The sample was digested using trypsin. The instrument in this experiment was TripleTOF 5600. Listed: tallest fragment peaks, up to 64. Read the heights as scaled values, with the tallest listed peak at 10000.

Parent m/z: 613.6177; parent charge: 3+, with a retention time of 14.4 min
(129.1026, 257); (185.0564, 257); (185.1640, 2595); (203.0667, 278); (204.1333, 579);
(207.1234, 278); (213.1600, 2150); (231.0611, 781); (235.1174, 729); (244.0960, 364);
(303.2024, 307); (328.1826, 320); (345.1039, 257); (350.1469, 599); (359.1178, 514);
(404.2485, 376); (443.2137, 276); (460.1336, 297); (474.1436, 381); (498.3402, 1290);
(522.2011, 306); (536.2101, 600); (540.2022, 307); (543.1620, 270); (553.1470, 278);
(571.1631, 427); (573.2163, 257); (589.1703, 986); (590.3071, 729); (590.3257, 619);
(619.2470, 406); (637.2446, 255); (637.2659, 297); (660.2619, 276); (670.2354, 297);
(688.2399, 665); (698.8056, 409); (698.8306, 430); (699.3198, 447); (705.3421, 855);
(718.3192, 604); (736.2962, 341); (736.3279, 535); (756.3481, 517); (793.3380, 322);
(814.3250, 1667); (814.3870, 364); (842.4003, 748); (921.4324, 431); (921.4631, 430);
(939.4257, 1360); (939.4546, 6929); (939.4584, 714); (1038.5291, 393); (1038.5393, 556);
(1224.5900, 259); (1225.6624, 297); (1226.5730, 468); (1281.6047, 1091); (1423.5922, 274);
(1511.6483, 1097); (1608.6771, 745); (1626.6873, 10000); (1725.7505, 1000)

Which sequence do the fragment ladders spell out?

For the precursor at m/z 613.6177 in charge state 3+, the neutral mass is 1837.831 Da.

From the C-terminus, the y series, with water plus one proton (19.018) as its origin:
y2 204.1333: +185.1155 = a mass that would fit G + K
y3 303.2024: +99.0691 = V
y4 404.2485: +101.0461 = T
y6 590.3071: +186.0586 = a mass that would fit A + D, or E + G
y7 705.3421: +115.0350 = D
y8 842.4003: +137.0582 = H
y9 939.4546: +97.0543 = P
y10 1038.5291: +99.0745 = V
y 1224.5900: +186.0609 = a mass that would fit W, or A + D, or E + G
y 1281.6047: +57.0147 = G
y 1511.6483: +230.0436 = tentatively D + D
y 1626.6873: +115.0390 = D
y 1725.7505: +99.0632 = V
How far from the last y ion to MH+? 113.09 = L/I

b series from the N-terminal end, starting value H+ (1.007):
b2 213.1600: +212.1527 = a mass that would fit L/I + V
b3 328.1826: +115.0226 = D
b4 443.2137: +115.0311 = D

Joining the ladders at b 443.2137 and y 1281.6047: 115.03 = D

So far the sequence reads LVDDDG[gap 186.0609]VPHD[gap 186.0586]TV[gap 185.1155], with masses in place of the unread parts. Leu and Ile weigh the same, so both are written L.

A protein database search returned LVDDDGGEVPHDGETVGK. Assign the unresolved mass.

- GE: calculated 186.064, observed 186.0609
- GE: calculated 186.064, observed 186.0586
- GK: calculated 185.116, observed 185.1155
Calculated mass 1837.833 Da; observed 1837.831 Da.

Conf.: 99%
Peak labels: {"129.1026": "y1-H2O", "185.1640": "a2", "203.0667": "DD-CO internal", "204.1333": "y2", "207.1234": "PH-CO internal", "213.1600": "b2", "231.0611": "DD internal", "235.1174": "PH internal", "303.2024": "y3", "328.1826": "b3", "345.1039": "DDGG internal", "350.1469": "PHD internal", "359.1178": "DGGE internal", "404.2485": "y4", "443.2137": "b4", "536.2101": "PHDGE internal", "590.3071": "y6", "698.8306": "y14²⁺", "705.3421": "y7", "756.3481": "y15²⁺", "842.4003": "y8", "921.4324": "y9-H2O", "939.4546": "y9", "1038.5291": "y10", "1224.5900": "y12", "1281.6047": "y13", "1511.6483": "y15", "1608.6771": "y16-H2O", "1626.6873": "y16", "1725.7505": "y17"}